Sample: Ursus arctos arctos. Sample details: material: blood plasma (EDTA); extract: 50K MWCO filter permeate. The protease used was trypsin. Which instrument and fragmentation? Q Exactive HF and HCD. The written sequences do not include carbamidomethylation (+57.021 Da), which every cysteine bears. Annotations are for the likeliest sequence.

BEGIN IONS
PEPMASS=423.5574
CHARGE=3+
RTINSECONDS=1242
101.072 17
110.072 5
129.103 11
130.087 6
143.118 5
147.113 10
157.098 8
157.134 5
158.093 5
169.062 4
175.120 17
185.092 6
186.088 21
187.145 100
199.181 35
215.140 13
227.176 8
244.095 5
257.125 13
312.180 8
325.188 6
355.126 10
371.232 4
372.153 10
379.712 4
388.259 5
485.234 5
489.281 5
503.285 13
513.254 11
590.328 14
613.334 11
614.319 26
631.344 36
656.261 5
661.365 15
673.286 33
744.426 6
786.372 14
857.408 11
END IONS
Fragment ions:
mz,ion
110.07,imm(H)
158.09,y1-NH3
175.12,y1
199.18,a2
227.18,b2
257.13,internal-ANA
312.18,y2
513.25,y4
656.26,y5-NH3
673.29,y5
786.37,y6
857.41,y7
Match: LIANALCNSHR
Assignment confidence: very strong, 99%
Theoretical neutral mass: 1267.6455 Da; Intensity explained: 30%; Neutral mass: 1267.650 Da; Residues whose order the peaks leave open: A3-N4, N8-S9